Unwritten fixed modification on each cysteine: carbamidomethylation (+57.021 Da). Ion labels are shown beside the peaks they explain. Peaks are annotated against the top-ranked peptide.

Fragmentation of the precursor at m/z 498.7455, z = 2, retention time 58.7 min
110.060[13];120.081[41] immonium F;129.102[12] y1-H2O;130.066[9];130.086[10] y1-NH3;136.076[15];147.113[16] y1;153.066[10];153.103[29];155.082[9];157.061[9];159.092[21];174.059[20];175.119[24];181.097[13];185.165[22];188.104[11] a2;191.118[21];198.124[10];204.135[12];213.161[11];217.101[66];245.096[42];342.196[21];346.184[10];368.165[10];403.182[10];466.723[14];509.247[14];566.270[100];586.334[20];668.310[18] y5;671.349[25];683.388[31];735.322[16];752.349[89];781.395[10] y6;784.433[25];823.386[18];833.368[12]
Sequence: NTIDCFVK
Probability: 0.90
Other candidates: n/a
Formula: C43H69N11O14S; Calculated monoisotopic mass: 995.4746 Da; Precursor error: +1.8 ppm; Share of listed intensity explained: 13%; Cleavages seen: 3 of 7; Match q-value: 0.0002; From protein: Citrate transport protein (A0A8R1WFC9); Residues: 266-273; Precursor neutral mass: 995.476 Da; Order not fixed by the main ion series: N1-T2, D4-V7

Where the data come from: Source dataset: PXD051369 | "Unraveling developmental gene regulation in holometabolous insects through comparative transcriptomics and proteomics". Organism(s): Bombyx mori. Experimental condition: material: whole animal; time: pupa, day 3 post-pupation; stage: pupa. The sample was digested using trypsin. Recorded with HCD fragmentation (instrument: Orbitrap Exploris 480).